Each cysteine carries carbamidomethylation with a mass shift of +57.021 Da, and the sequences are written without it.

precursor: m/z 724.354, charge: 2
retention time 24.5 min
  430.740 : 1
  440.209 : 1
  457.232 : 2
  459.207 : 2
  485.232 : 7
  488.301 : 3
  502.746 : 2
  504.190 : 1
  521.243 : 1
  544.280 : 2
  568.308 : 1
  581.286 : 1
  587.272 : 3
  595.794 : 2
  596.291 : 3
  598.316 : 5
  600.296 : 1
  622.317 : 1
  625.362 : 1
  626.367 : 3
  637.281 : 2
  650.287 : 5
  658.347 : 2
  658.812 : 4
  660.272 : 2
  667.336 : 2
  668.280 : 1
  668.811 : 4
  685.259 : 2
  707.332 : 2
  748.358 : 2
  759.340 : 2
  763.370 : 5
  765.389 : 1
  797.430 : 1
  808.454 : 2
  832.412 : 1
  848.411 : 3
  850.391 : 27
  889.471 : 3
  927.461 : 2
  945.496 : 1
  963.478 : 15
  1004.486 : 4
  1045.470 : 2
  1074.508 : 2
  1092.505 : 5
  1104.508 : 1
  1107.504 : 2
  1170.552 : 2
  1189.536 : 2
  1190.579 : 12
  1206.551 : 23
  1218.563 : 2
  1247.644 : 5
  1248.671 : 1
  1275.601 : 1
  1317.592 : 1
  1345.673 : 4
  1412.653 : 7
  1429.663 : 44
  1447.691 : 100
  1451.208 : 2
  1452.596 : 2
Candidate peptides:
1. LQNEISLEQDMK	very strong
Formula: C60H102N16O23S
Calculated monoisotopic mass: 1446.7024 Da
Intensity explained: 57%
Bond coverage: 8 of 11
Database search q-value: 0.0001
Source protein: Mitochondrial glyco protein (PDIGIT_LOCUS12127, A0A9W4XSG3)
Position in protein: 70-81
Taxon: Periconia digitata
Order taken from the database: L1-Q2, Q9-D10, M11-K12
Peaks accounted for:
b4 485.232
y4 521.243
b5-NH3 581.286
b5 598.316
y5 650.287
y11-H2O 2+ 658.812
b6-H2O 667.336
y6 763.370
y7 850.391
b8 927.461
y8 963.478
y9-H2O 1074.508
y9 1092.505
b10 1170.552
y10-NH3 1189.536
y10 1206.551
y11-NH3 1317.592
parent 1447.691

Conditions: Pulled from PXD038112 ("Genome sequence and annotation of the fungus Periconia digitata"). Taxonomy: Periconia digitata. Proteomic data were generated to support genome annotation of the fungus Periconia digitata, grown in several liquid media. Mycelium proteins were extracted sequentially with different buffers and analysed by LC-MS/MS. Sample conditions: strain: Y3 (CNCM I-4278); material: mycelium. Protease: trypsin. Instrument = timsTOF Pro.